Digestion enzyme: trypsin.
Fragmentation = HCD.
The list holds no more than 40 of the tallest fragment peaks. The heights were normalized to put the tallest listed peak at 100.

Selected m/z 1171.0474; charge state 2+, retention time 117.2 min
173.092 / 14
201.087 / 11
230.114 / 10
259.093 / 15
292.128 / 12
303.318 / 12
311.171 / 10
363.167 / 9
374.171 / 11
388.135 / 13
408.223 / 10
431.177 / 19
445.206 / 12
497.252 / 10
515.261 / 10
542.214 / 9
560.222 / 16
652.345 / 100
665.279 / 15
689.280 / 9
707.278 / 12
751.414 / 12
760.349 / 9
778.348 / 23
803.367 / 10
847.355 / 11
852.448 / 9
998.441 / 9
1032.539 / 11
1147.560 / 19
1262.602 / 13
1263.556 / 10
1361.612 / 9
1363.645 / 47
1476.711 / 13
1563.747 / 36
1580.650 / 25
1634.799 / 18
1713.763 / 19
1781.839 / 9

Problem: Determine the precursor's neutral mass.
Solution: The expression (m/z − 1.00728) × 2 evaluates to 2340.080 Da.

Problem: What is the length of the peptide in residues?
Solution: 21 residues long.

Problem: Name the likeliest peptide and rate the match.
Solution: TAEEEFASITDDRDPGLQYAL
Confidence: 0.99

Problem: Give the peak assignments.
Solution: [(1032.539, "y9"), (1147.560, "y10 +D"), (1262.602, "y11 +D"), (1363.645, "y12 +T"), (1476.711, "y13 +I"), (1563.747, "y14 +S"), (1634.799, "y15 +A"), (1781.839, "y16 +F"), (173.092, "b2 +TA"), (431.177, "b4 +EE"), (560.222, "b5 +E"), (707.278, "b6 +F"), (1580.650, "b14"), (542.214, "b5-H2O"), (689.280, "b6-H2O"), (847.355, "b8-H2O"), (201.087, "internal AE"), (292.128, "internal QY"), (388.135, "internal EEE")]

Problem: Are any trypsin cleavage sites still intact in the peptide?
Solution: Missed sites: 1, after R13.

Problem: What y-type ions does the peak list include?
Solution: y9, y10, y11, y12, y13, y14, y15 and y16.

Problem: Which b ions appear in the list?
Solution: b2, b4, b5, b6 and b14.

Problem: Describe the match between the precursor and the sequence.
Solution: The m/z calculates to 1171.0452, so the error is +1.9 ppm.